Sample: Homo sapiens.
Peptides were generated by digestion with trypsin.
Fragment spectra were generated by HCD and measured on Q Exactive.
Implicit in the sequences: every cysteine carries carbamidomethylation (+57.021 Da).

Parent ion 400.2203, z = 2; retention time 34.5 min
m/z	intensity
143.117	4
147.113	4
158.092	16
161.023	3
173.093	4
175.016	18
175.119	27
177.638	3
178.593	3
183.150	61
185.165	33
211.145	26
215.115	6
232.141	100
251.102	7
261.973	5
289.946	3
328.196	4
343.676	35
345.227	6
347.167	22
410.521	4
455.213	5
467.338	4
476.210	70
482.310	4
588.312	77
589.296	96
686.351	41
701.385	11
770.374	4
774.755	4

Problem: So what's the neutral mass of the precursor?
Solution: It is 798.426 Da, since (m/z − 1.00728) × 2 gives that value.

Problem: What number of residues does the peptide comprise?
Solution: It contains 7 residues.

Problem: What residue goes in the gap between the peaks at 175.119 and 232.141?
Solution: A residue mass of 57.021, that of glycine (G), matches the observed gap of 57.022.

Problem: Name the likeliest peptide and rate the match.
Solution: LPLEN[Deamidated]GR
Reliability: secure

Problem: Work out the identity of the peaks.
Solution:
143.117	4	none
147.113	4	none
158.092	16	y1-NH3
161.023	3	none
173.093	4	none
175.016	18	none
175.119	27	y1
177.638	3	none
178.593	3	none
183.150	61	a2
185.165	33	none
211.145	26	b2
215.115	6	y2-NH3
232.141	100	y2
251.102	7	none
261.973	5	none
289.946	3	none
328.196	4	none
343.676	35	y6++
345.227	6	none
347.167	22	y3
410.521	4	none
455.213	5	int PLEN[Deamidated]
467.338	4	none
476.210	70	y4
482.310	4	none
588.312	77	none
589.296	96	y5
686.351	41	y6
701.385	11	none
770.374	4	none
774.755	4	none

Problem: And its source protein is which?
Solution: Glycerol-3-phosphate phosphatase (PGP, A6NDG6), residues 204 to 210.